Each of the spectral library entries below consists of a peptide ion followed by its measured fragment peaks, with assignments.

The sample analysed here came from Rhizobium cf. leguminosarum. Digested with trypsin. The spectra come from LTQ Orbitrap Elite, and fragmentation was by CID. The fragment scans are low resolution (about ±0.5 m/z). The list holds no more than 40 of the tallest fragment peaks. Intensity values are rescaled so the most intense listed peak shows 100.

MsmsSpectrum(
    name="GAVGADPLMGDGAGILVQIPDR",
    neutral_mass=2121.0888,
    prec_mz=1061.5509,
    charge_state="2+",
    productMz=[387.00,500.09,628.20,692.25,727.28,812.32,826.42,840.42,883.84,953.52,984.39,997.43,1010.54,1011.29,1024.31,1043.43,1044.03,1081.53,1112.40,1138.62,1142.37,1243.53,1253.57,1265.54,1282.56,1300.47,1301.54,1310.63,1311.71,1395.53,1441.70,1442.74,1494.71,1527.49,1622.72,1651.74,1652.81,1735.89,1736.88,1766.83],
    intensity=[39.3,27.9,42.5,15.4,43.8,43.5,42.8,56.8,16.3,19.3,17.7,27.6,34.8,16.6,18.8,25.9,20.5,18.8,19.8,52.6,54.1,21.5,19.5,23.8,42.9,37.9,18.3,100.0,19.7,38.0,24.3,14.1,37.2,18.7,14.9,72.1,20.8,57.8,28.4,16.3],
    ion=["y3","y4","y5","","y6","b9","y16²⁺","y7","y17²⁺","y8","b11","y20²⁺","y9","","","","","y10","b13","y11","","","y12","b15-NH3","b15","","","y13","y13 iso1","b16","y14","y14 iso1","b17","","b18","y16","y16 iso1","b19","b19 iso1","y17"]
)
Estimated probability: 0.99

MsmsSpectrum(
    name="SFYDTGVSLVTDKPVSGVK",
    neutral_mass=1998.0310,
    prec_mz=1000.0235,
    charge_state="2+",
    productMz=[586.32,653.18,696.35,714.35,715.35,743.85,744.24,752.22,770.37,801.35,801.93,829.37,835.27,839.26,874.22,882.94,883.50,930.50,931.50,952.46,982.03,982.39,1029.52,1030.51,1051.46,1069.52,1109.61,1110.58,1142.57,1143.63,1208.54,1209.61,1211.63,1229.65,1230.70,1322.72,1328.72,1385.73,1386.74,1486.80],
    intensity=[29.1,11.0,10.9,54.7,11.1,42.6,23.0,14.5,12.9,14.1,13.4,19.7,11.1,10.5,10.5,20.4,17.7,87.1,21.0,16.2,17.5,13.1,50.7,20.1,13.3,14.5,14.8,12.1,40.4,15.7,12.8,19.4,10.7,100.0,53.5,22.1,18.6,23.1,14.7,10.2],
    ion=["y6","b6-H2O","y7-H2O","y7","y7 iso1","y15²⁺","","b7-H2O","b7","y16²⁺","","y8","","b8-H2O","","y17²⁺","","y9","y9 iso1","b9-H2O","","","y10","y10 iso1","b10-H2O","b10","","","y11","y11 iso1","","","y12-H2O","y12","y12 iso1","","y13","y14","y14 iso1","y15"]
)
Estimated probability: 0.99

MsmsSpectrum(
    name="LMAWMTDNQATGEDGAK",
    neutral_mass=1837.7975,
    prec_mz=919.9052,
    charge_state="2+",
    productMz=[389.98,502.05,576.15,633.18,677.19,748.17,749.19,753.19,753.67,762.26,762.68,763.07,789.06,797.69,798.03,849.19,876.19,902.23,902.73,903.20,990.37,991.29,1091.35,1105.38,1106.36,1145.34,1162.48,1163.37,1189.36,1206.36,1207.44,1208.37,1245.39,1246.45,1264.38,1319.53,1320.46,1337.40,1338.47,1339.45],
    intensity=[10.6,16.6,35.7,13.0,44.2,48.4,10.6,12.0,13.9,35.3,22.1,15.2,15.2,22.5,14.4,16.6,13.7,25.8,20.1,12.2,29.5,18.0,11.9,38.2,23.1,9.6,10.2,14.8,9.9,100.0,50.9,12.9,9.6,12.4,11.9,12.8,17.5,61.8,31.4,13.8],
    ion=["y4","b4 or y5-NH3","y6","b5","y7","y8","y8 iso1","y14-H2O²⁺","","y14²⁺","","","","y15²⁺","","b7","y9","","","","y10","y10 iso1","b9","y11","y11 iso1","b10-NH3","b10","","y12-NH3","y12","y12 iso1","","b11-H2O","b11-NH3","","","b12","y13","y13 iso1",""]
)
Estimated probability: 0.99

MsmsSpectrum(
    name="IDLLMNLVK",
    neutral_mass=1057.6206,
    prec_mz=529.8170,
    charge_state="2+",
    productMz=[182.92,200.99,226.92,228.85,229.83,245.92,342.03,343.01,359.21,409.16,415.65,416.19,427.17,437.05,455.17,456.16,473.19,474.19,511.20,512.15,514.08,520.06,520.68,521.19,586.21,604.20,605.19,681.39,717.35,718.36,797.27,813.41,830.44,831.43,894.39,895.36,912.46,913.39,945.46,946.47],
    intensity=[7.6,7.7,3.8,32.3,3.0,4.8,41.9,4.0,2.9,13.2,21.6,5.3,14.3,9.4,20.3,4.6,25.8,8.1,5.2,9.8,3.4,3.6,36.1,13.9,7.6,100.0,17.2,3.5,53.9,24.7,3.1,8.7,88.5,37.5,3.0,10.6,11.7,4.8,18.4,9.5],
    ion=["","a2","","b2","","","b3","","y3","","y7²⁺","","a4","","b4","","y4","y4 iso1","","","","","parent-H2O²⁺","","b5","y5","y5 iso1","","y6","y6 iso1","","b7","y7","y7 iso1","b8-H2O","b8-NH3","b8","b8 iso1","y8","y8 iso1"]
)
Estimated probability: 0.99

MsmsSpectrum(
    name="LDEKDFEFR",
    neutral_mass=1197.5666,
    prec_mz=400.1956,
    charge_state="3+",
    productMz=[182.91,200.91,228.86,321.99,323.09,360.64,371.94,374.50,382.02,384.86,388.68,391.28,394.07,421.10,421.49,424.97,425.58,430.03,439.02,439.51,451.10,468.12,476.65,477.02,485.65,486.03,495.64,496.16,525.12,534.18,534.51,535.01,543.17,543.52,585.18,586.22,587.19,598.05,713.21,764.20],
    intensity=[6.7,4.6,13.0,12.5,1.6,3.1,2.9,2.1,4.2,1.5,2.0,1.4,2.4,4.3,2.2,1.8,2.7,1.4,2.8,1.7,5.1,2.0,23.5,15.4,51.4,30.4,5.7,3.9,2.8,7.9,6.7,2.3,100.0,64.5,1.4,2.5,3.2,1.5,2.3,1.9],
    ion=["","a2","b2","y2","","","","b6²⁺","","","","","","y6²⁺","","","","","b7²⁺","","y3","","y7-H2O²⁺","","y7²⁺","","","","","","","","y8²⁺","","","","","","y5",""]
)
Estimated probability: 0.99